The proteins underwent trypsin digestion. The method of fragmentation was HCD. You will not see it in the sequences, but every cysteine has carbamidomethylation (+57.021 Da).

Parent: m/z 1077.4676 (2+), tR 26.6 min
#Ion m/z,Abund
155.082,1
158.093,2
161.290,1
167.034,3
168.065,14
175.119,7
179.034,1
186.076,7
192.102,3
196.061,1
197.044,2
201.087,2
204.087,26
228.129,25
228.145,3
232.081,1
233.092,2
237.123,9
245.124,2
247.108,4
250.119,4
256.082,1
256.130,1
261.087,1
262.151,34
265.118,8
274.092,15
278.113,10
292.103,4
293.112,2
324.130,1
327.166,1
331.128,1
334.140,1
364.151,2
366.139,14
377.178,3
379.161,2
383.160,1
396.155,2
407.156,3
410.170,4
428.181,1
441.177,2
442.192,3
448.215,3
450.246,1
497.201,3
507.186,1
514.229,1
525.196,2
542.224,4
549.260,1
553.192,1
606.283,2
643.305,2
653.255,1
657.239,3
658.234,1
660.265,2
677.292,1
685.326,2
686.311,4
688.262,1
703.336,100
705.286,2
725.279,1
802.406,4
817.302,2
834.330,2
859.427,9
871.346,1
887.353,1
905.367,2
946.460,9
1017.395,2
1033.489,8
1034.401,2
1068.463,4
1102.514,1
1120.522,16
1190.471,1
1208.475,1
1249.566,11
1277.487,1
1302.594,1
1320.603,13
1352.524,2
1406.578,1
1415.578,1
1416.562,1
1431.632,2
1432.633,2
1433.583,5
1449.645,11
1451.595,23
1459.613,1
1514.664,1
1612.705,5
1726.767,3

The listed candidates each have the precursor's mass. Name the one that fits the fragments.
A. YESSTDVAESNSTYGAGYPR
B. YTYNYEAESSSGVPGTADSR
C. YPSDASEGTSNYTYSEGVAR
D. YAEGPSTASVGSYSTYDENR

(B)

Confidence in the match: 99%
Fragment ions: 703.34 is y7; 262.15 is y2; 1451.60 is b13; 1120.52 is y12; 1320.60 is y14; 1449.65 is y15; 1249.57 is y13; 278.11 is int YN; 946.46 is y10; 859.43 is y9; 237.12 is a2; 1033.49 is y11; 265.12 is b2; 175.12 is y1; 1433.58 is b13-H2O; 1612.71 is y16; 686.31 is y7-NH3; 542.22 is b4; 247.11 is b2-H2O; 1068.46 is precursor-H2O++; 410.17 is b3-H2O; 250.12 is int YN-CO; 802.41 is y8; 377.18 is y3; 448.22 is y4; 442.19 is int PGTAD; 407.16 is int NYE; 525.20 is b4-NH3; 685.33 is y7-H2O; 606.28 is y6; 834.33 is b6; 379.16 is int TYN; 441.18 is int YNY; 705.29 is b5; 1352.52 is b12; 905.37 is b7; 1034.40 is b8; 293.11 is int YE; 817.30 is b6-NH3; 158.09 is y1-NH3; 245.12 is y2-NH3; 1432.63 is y15-H2O iso1; 364.15 is int YEA; 201.09 is int EA; 1431.63 is y15-H2O; 256.13 is int PGT; 677.29 is a5; 514.23 is a4; 1190.47 is b10-H2O; 688.26 is b5-NH3; 549.26 is y5; 327.17 is int PGTA; 887.35 is b7-H2O; 1277.49 is b11-H2O; 428.18 is b3; 155.08 is int PG; 1102.51 is y12-H2O; 1302.59 is y14-H2O; 1208.48 is b10